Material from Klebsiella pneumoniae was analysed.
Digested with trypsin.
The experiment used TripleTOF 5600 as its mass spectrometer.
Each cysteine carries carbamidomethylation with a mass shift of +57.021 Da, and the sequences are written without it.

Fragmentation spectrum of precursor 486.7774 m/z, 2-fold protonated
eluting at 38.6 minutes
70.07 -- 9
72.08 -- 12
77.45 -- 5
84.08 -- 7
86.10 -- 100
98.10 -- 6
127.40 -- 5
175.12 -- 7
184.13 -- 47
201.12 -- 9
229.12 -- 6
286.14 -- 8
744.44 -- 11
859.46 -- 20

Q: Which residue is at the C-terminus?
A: R, that is, arginine.

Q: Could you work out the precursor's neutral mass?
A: Take the m/z, subtract 1.00728, multiply what remains by 2, and you get 971.540 Da.

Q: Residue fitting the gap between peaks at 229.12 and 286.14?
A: The peaks are 57.02 apart, matching glycine (G) with residue mass 57.02.

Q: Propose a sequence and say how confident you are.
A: IDGLNTALR - very strong

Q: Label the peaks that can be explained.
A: 86.10 [Imm-L/I] | 175.12 [y1] | 201.12 [a2] | 229.12 [b2] | 286.14 [b3] | 744.44 [y7] | 859.46 [y8]

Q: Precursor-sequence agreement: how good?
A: The computed m/z is 486.7773; the error is therefore +0.3 ppm.

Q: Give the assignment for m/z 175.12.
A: The peak at m/z 175.12 is y1: the last residue (R), charge 1+.